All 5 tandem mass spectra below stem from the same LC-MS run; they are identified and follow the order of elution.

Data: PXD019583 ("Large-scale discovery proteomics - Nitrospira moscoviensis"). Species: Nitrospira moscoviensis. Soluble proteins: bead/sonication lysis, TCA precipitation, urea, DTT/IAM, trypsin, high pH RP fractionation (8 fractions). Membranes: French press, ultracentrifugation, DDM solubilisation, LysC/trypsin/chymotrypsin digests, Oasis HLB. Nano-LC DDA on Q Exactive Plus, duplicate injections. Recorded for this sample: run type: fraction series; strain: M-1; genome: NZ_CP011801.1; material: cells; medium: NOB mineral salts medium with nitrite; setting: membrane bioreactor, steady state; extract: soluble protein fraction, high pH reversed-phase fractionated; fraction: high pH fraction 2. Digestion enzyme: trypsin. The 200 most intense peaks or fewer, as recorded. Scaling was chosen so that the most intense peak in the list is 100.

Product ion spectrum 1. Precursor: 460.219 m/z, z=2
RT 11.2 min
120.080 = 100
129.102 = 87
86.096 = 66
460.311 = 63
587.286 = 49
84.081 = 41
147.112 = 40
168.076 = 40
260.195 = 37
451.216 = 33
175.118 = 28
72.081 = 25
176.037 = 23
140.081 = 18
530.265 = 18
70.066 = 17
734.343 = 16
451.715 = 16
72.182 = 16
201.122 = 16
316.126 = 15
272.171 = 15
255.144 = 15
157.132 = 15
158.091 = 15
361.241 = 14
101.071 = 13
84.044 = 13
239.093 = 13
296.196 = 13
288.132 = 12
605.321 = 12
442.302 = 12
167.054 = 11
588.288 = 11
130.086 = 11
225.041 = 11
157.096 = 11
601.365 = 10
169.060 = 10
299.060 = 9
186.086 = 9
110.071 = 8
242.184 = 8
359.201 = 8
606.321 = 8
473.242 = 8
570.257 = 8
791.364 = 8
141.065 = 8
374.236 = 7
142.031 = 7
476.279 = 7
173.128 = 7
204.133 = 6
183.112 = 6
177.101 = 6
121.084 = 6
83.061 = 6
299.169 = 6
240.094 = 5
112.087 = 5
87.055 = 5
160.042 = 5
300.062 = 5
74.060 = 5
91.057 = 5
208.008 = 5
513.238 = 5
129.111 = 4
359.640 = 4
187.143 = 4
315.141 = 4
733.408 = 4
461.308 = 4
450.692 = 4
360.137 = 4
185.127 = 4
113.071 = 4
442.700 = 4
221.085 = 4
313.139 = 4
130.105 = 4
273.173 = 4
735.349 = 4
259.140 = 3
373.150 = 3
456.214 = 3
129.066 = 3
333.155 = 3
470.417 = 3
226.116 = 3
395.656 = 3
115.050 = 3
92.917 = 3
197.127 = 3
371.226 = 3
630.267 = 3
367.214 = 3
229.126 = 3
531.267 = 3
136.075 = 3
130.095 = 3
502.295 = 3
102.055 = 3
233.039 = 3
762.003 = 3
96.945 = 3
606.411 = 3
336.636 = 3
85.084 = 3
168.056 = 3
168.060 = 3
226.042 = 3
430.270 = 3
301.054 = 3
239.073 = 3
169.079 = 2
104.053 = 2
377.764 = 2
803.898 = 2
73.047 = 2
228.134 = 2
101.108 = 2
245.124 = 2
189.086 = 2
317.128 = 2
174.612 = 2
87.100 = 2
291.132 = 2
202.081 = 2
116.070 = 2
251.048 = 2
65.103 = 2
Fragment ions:
y_1	175.118
y_2	272.171
y_3	359.201
y_4	473.242
y_5	530.265
y_6	587.286
y_7	734.343
y_8	791.364
b_2	186.086
b_3	333.155
y_2-17	255.144
y_4-17	456.214
y_5-17	513.238
y_6-17	570.257
b_2-18	168.076
b_2-17	169.060
b_3-18	315.141
b_3-17	316.126
b_4-17	373.150
b_7-18	630.267
a_1	101.071
a_2	158.091
parent-18^2+	451.216
P immonium	70.066
Q-17 immonium	84.044
N immonium	87.055
R-17 immonium	112.087
F immonium	120.080
R immonium	129.111
F immonium iso1	121.084
b_2-18 iso1	169.079
y_2 iso1	273.173
b_3-17 iso1	317.128
parent-18^2+ iso1	451.715
y_5 iso1	531.267
y_6 iso1	588.288
y_7 iso1	735.349
Sequence: QGFGGNSPR
Reliability: 99%
PTMs: none; Intensity explained: 38%; Residues the ladder does not order: none

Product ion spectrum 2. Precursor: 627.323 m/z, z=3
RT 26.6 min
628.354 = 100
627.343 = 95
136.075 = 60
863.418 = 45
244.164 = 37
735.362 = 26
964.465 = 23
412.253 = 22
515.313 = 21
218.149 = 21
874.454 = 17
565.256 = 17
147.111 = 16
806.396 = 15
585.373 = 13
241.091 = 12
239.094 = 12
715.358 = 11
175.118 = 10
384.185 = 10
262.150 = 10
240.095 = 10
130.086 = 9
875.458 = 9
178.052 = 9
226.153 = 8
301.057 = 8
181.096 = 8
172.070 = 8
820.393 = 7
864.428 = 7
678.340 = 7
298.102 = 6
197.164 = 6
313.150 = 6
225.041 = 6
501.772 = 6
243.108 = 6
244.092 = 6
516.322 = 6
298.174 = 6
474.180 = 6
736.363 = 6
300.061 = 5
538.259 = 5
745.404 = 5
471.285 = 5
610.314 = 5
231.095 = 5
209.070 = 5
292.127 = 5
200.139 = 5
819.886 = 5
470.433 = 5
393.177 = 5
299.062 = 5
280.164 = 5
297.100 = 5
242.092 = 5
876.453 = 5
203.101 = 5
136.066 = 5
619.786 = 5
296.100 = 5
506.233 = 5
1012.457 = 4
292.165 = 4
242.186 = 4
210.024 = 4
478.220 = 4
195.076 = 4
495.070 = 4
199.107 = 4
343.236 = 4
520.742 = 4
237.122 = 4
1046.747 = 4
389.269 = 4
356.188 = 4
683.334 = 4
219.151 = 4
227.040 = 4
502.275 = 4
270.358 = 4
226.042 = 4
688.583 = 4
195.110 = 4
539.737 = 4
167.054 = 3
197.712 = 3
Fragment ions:
y_1	147.111
y_2	218.149
y_5	515.313
y_7	745.404
y_8	874.454
y_9^2+	501.772
y_14^2+	819.886
b_2	242.186
b_3	343.236
b_6	715.358
b_11^2+	683.334
y_1-17	130.086
y_2-18	200.139
int. PTV-18	280.164
int. PTV	298.174
int. TEQD	474.180
Y immonium	136.075
y_2 iso1	219.151
y_9^2+ iso1	502.275
y_14^2+ iso1	820.393
y_8 iso1	875.458
Sequence: KLTEQDYKETEPTVAK
Reliability: 99%
PTMs: none; Intensity explained: 24%; Residues the ladder does not order: K1-L2, E4-D6, T10-E11, P12-V14
Likely also present: AGYTGAGLSSESR/2 at m/z 628.30, with y_1 175.118, y_2 262.150, b_3 292.127, b_4 393.177, y_4 478.220, y_5 565.256, y_6 678.340, y_7 735.362, y_8 806.396, y_9 863.418, y_10 964.465

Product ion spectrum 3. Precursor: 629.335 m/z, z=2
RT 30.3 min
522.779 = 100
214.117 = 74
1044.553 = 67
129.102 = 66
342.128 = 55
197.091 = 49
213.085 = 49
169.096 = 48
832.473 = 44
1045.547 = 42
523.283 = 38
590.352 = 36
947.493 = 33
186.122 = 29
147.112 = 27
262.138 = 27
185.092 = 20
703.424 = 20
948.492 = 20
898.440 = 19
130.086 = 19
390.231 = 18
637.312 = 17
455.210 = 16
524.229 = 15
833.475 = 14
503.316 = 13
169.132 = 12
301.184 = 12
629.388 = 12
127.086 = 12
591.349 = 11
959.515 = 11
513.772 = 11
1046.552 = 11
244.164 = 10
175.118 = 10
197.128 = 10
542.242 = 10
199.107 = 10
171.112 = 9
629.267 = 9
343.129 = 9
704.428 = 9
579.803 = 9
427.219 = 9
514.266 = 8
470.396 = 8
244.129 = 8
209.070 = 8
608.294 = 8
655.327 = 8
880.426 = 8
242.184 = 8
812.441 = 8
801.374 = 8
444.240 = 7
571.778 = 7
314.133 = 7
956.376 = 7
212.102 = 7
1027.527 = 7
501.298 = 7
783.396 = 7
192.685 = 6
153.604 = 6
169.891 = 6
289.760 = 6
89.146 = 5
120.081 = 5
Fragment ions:
y_1	147.112
y_2	262.138
y_3	390.231
y_4	503.316
y_5	590.352
y_6	703.424
y_7	832.473
y_8	947.493
y_9	1044.553
y_9^2+	522.779
y_10^2+	579.803
b_2	214.117
y_1-18	129.102
y_1-17	130.086
y_2-18	244.129
y_9-17	1027.527
y_9-18^2+	513.772
y_9-17^2+	514.266
b_2-17	197.091
a_2	186.122
int. PD-28	185.092
int. NP	212.102
int. PD	213.085
int. LK	242.184
int. PDE	342.128
int. SLKD	444.240
int. PDEL	455.210
int. PDELS	542.242
int. PDELSL	655.327
int. PDE iso1	343.129
y_9^2+ iso1	523.283
y_6 iso1	704.428
y_7 iso1	833.475
y_8 iso1	948.492
Sequence: VNPDELSLKDK
Reliability: 99%
PTMs: none; Intensity explained: 70%; Residues the ladder does not order: none

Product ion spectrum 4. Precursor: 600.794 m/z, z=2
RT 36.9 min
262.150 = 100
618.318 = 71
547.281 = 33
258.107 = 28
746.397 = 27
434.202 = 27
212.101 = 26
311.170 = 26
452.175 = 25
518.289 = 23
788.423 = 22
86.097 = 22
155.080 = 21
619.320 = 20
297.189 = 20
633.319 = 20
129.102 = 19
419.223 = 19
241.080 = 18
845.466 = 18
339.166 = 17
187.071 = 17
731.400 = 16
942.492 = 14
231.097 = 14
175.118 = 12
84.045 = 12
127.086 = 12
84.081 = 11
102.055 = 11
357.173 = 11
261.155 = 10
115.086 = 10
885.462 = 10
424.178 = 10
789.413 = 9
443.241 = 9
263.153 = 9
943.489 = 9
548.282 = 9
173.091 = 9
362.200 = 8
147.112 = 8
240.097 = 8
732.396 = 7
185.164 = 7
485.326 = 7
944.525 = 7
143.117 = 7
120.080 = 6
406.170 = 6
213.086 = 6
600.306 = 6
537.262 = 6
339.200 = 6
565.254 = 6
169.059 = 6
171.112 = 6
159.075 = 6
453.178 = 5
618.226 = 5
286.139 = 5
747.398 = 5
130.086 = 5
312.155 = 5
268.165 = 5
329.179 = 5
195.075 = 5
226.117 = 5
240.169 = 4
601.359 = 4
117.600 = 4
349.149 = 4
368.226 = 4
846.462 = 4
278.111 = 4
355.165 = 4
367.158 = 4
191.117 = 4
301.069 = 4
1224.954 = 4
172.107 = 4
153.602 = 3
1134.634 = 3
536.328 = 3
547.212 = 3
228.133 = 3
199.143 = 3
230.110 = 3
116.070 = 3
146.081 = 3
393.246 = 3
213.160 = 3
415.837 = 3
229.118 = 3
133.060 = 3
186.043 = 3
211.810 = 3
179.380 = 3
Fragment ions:
y_1	175.118
y_2	262.150
y_4	434.202
y_5	547.281
y_6	618.318
y_7	731.400
y_8	788.423
y_9^2+	443.241
y_10	942.492
b_2-18	241.080
b_5-18	452.175
b_6-18	565.254
a_1	102.055
a_2	231.097
int. GP-28	127.086
int. GL-28	143.117
int. GP	155.080
int. GL	171.112
int. GPG	212.101
int. PGL	268.165
int. IGD	286.139
int. PGLA	339.200
E-18 immonium	84.045
L/I immonium	86.097
y_2 iso1	263.153
b_5-18 iso1	453.178
y_5 iso1	548.282
y_6 iso1	619.320
y_7 iso1	732.396
y_10 iso1	943.489
Sequence: EEGPGLAIGDSR
Reliability: 99%
PTMs: none; Intensity explained: 51%; Residues the ladder does not order: G9-D10
Likely also present: EGAVVIDVGTNK/2 at m/z 601.32, with y_1 147.112, b_2 187.071, b_3 258.107, y_2 261.155, b_4 357.173, y_3 362.200, y_4 419.223, y_5 518.289, y_6 633.319, y_7 746.397, y_8 845.466

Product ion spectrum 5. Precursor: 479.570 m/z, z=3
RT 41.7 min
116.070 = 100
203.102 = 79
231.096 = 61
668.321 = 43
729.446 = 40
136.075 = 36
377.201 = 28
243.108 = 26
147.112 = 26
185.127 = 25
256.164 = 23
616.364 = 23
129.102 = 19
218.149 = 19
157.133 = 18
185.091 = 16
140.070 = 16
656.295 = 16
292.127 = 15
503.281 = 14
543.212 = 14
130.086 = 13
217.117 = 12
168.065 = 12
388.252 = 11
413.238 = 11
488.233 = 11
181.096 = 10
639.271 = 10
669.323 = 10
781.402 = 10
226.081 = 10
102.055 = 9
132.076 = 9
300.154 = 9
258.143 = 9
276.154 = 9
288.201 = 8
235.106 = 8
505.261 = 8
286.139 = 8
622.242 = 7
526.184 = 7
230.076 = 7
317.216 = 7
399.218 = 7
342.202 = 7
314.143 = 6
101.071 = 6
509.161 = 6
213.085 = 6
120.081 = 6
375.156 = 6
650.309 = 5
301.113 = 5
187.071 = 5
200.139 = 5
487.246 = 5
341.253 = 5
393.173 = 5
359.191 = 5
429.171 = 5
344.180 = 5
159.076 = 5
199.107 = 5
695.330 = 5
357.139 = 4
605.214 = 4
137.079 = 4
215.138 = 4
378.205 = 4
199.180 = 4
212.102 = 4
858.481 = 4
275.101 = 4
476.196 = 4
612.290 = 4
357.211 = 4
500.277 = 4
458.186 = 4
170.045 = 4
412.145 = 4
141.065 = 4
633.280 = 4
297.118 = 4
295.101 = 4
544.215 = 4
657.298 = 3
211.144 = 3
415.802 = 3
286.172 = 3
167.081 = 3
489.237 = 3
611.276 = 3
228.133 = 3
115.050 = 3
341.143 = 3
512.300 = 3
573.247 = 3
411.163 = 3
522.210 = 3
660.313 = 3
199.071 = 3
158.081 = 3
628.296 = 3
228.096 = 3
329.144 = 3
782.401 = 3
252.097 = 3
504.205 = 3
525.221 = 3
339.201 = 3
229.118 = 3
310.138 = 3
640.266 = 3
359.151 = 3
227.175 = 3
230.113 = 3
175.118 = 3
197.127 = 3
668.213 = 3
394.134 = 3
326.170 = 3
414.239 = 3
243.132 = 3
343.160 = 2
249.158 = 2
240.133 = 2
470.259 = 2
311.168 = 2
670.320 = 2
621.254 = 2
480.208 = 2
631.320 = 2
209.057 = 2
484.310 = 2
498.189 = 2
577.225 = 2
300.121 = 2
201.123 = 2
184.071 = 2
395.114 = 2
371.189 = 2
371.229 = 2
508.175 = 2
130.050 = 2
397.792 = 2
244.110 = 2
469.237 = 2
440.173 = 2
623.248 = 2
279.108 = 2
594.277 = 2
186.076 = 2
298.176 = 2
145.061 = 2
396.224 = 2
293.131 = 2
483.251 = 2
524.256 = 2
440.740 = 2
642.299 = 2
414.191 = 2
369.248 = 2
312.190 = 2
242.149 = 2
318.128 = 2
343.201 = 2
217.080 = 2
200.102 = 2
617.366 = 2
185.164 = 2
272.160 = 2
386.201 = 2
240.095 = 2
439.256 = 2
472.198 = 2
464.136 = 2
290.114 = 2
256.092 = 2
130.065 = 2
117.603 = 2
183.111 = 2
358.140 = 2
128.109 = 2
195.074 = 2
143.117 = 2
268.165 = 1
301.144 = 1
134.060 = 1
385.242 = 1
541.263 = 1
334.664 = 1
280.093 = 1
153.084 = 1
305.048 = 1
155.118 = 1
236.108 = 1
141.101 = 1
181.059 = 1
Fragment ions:
y_1	147.112
y_2	276.154
y_3	377.201
y_4	505.261
y_5	668.321
y_5^2+	334.664
y_6	781.402
b_2	243.108
b_3	314.143
b_4	429.171
b_5	543.212
b_6	656.295
y_1-18	129.102
y_1-17	130.086
y_2-18	258.143
y_2-17^2+	130.065
y_3-18	359.191
y_4-18	487.246
y_4-17	488.233
y_5-18	650.309
b_2-17	226.081
b_3-17	297.118
b_4-18	411.163
b_4-17	412.145
b_5-17	526.184
b_6-17	639.271
int. ADN	301.113
int. DNL	343.160
int. YQT	393.173
Q immonium	101.071
E immonium	102.055
Y immonium	136.075
Y immonium iso1	137.079
b_2 iso1	244.110
y_3 iso1	378.205
y_4-17 iso1	489.237
b_5 iso1	544.215
b_6 iso1	657.298
y_5 iso1	669.323
y_5 iso2	670.320
y_6 iso1	782.401
Sequence: NQADNLIYQTEK
Reliability: 99%
PTMs: none; Intensity explained: 30%; Residues the ladder does not order: N1-Q2